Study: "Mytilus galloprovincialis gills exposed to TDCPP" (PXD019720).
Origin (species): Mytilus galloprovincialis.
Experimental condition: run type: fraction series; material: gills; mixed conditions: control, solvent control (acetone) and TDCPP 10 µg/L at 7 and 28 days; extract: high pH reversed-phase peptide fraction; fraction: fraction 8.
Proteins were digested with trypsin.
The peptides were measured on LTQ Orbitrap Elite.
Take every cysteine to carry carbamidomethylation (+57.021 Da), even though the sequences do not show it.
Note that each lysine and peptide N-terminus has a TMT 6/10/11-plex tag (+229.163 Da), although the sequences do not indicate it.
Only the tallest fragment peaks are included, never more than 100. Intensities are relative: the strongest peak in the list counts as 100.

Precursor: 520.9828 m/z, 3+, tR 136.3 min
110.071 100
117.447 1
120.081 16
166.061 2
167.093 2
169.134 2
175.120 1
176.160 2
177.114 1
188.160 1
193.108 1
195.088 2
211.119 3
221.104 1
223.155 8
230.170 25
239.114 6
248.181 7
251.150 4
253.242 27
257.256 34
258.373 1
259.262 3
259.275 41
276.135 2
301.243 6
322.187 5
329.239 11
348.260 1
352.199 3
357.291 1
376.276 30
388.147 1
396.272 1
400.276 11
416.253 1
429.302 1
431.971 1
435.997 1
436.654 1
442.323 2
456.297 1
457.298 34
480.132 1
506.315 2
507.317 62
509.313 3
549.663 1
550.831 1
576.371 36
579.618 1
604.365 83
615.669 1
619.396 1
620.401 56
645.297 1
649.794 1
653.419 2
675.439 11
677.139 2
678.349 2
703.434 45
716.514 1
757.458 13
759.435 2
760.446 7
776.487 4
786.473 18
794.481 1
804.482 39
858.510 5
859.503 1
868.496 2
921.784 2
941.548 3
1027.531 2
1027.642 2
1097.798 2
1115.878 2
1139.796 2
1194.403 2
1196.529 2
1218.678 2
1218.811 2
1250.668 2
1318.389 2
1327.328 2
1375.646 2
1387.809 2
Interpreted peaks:
y1 +K 376.276
y2 +M 507.317
y3 +L 620.401
y4 +H 757.458
y5 +T 858.510
b1 +V 329.239
b2 +A 400.276
b3 +G 457.298
b4 +F 604.365
b5 +V 703.434
b6 +T 804.482
b7 +H 941.548
b6-H2O 786.473
a1 301.243
a3 429.302
a4 576.371
a5 675.439
a6 776.487
int(TH-CO) 211.119
int(TH-H2O) 221.104
int(HL-CO) 223.155
int(TH) 239.114
int(HL) 251.150
int(AGF) 276.135
int(THL) 352.199
immonium H 110.071
immonium F 120.081
cleaved tag 230.170
Putative peptide: VAGFVTHLMK
How sure: confident, 99%
Mass error: +0.1 ppm; Explained intensity: 76%; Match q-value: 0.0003; Organism: Mytilus galloprovincialis; Order not fixed by the main ion series: none